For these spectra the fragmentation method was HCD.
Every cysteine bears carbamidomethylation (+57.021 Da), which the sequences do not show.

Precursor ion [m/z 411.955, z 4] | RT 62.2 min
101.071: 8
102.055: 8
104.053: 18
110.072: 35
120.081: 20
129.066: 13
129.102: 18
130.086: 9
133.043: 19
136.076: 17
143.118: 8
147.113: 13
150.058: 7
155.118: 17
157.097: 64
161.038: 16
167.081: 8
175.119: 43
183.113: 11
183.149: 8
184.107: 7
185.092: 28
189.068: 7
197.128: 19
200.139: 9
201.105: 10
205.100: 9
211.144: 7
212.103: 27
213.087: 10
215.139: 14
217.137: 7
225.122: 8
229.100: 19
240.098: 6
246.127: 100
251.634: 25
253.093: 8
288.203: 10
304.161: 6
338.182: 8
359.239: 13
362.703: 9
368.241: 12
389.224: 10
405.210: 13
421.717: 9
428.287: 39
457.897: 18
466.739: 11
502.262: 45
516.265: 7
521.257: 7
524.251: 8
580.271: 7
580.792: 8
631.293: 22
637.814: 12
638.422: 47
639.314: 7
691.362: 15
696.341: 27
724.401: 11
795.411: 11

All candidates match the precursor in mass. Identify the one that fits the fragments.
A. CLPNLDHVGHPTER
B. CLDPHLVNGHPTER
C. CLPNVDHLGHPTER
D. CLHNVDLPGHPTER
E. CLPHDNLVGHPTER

A = CLPNLDHVGHPTER. Matched b and y ion counts: 13 for A, 8 for B, 10 for C, 8 for D and 10 for E.

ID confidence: very strong
Fragment assignments:
* 175.119 = y1+
* 304.161 = y2+
* 405.210 = y3+
* 502.262 = y4+
* 251.634 = y4++
* 639.314 = y5+
* 696.341 = y6+
* 795.411 = y7+
* 466.739 = y8++
* 524.251 = y9++
* 580.792 = y10++
* 637.814 = y11++
* 457.897 = y12+++
* 133.043 = a1+
* 246.127 = a2+
* 102.055 = imm. E
* 110.072 = imm. H